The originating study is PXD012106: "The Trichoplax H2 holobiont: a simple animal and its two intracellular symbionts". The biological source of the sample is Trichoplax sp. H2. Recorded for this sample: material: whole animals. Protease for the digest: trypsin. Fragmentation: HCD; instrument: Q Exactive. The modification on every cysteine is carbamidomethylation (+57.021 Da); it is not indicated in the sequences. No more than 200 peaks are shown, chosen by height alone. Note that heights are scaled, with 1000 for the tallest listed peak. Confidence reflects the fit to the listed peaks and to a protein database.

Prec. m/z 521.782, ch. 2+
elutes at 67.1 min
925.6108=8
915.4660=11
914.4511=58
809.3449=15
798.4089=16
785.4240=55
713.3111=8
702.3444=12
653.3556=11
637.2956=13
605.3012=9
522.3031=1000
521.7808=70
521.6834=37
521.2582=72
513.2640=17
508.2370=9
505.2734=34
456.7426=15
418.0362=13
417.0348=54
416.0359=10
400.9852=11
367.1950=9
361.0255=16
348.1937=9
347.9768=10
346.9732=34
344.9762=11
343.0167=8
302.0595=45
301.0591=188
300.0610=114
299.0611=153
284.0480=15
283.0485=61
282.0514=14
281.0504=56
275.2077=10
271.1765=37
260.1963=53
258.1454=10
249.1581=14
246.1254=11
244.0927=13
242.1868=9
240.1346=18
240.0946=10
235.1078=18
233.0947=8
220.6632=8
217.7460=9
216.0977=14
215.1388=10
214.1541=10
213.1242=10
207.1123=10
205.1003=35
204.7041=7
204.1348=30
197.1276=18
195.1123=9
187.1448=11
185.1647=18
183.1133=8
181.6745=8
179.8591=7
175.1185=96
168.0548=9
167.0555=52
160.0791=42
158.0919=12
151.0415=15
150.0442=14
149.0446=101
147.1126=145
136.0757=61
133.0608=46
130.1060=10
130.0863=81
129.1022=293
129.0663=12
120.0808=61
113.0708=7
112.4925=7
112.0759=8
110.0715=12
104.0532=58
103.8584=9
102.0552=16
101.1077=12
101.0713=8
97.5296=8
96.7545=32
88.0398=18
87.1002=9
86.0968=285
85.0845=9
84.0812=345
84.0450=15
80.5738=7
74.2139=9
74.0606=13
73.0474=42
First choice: KEFQSYIK
Certainty: probable
Modifications: none
Chemical formula: C49H75N11O14
Calculated mass: 1041.5495 Da
Explained intensity: 35%
Protein: TCTP domain-containing protein (TRIADDRAFT_36985, B3RLY3)
Precursor neutral mass: 1041.549 Da
Order not fixed by the main ion series: F3-Y6
Labelled peaks:
- Imm-E-H2O, 84.0450
- Imm-K-NH3, 84.0812
- Imm-K-NH3 isotope, 85.0845
- Imm-L/I, 86.0968
- Imm-L/I isotope, 87.1002
- Imm-Q, 101.0713
- a(1), 101.1077
- Imm-E, 102.0552
- Imm-F, 120.0808
- y(1)-H2O, 129.1022
- y(1)-NH3, 130.0863
- y(1)-H2O isotope, 130.1060
- Imm-Y, 136.0757
- y(1), 147.1126
- b(2)-H2O, 240.1346
- y(2)-H2O, 242.1868
- b(2), 258.1454
- y(2), 260.1963
- precursor-NH3 2+, 513.2640
- precursor 2+, 521.7808
- y(6), 785.4240
- y(7), 914.4511